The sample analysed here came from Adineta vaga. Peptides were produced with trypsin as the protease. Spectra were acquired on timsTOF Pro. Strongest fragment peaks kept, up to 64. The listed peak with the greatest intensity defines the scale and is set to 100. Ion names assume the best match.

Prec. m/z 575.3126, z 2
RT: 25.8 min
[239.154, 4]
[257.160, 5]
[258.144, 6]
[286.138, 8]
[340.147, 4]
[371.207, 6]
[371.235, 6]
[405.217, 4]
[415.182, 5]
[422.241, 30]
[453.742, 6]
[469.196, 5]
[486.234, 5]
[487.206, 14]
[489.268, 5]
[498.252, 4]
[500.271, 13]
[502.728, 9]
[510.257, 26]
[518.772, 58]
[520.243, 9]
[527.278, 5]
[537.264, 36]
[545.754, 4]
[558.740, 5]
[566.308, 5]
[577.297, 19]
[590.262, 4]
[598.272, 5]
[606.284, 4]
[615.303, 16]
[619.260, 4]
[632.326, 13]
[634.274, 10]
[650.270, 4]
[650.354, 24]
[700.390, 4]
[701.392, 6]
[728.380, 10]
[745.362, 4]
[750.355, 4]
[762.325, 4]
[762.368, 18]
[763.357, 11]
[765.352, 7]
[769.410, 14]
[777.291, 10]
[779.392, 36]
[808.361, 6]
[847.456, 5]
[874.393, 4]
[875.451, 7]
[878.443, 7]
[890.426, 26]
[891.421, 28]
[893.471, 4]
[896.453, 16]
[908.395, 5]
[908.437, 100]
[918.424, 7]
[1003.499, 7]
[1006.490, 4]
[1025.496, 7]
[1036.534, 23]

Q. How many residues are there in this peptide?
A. Number of residues: 9.

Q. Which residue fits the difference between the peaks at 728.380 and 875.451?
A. The residue mass of phenylalanine (F) is 147.068, which matches the gap of 147.071.

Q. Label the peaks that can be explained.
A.
m/z 422.241: y(3) +FQK
m/z 537.264: y(4) +D
m/z 650.354: y(5) +I
m/z 779.392: y(6) +E
m/z 908.437: y(7) +E
m/z 1036.534: y(8) +K
m/z 518.772: y(8)++
m/z 371.235: b(3) +IKE
m/z 500.271: b(4) +E
m/z 728.380: b(6) +ID
m/z 875.451: b(7) +F
m/z 1003.499: b(8) +Q
m/z 257.160: y(2)-H2O
m/z 258.144: y(2)-NH3
m/z 405.217: y(3)-NH3
m/z 520.243: y(4)-NH3
m/z 762.368: y(6)-NH3
m/z 890.426: y(7)-H2O
m/z 891.421: y(7)-NH3
m/z 510.257: y(8)-NH3++
m/z 700.390: a(6)
m/z 847.456: a(7)
m/z 566.308: precursor-H2O++
m/z 487.206: internal EEID

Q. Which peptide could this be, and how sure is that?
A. IKEEIDFQK
Confidence: confident
Competing matches: none

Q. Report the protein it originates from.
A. Polymerase nucleotidyl transferase domain-containing protein (OKA104_LOCUS25560, A0A814QXJ7, Adineta steineri), residues 116 to 124 (other genes whose proteins hold it: 6).

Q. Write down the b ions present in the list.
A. b3, b4, b6, b7 and b8.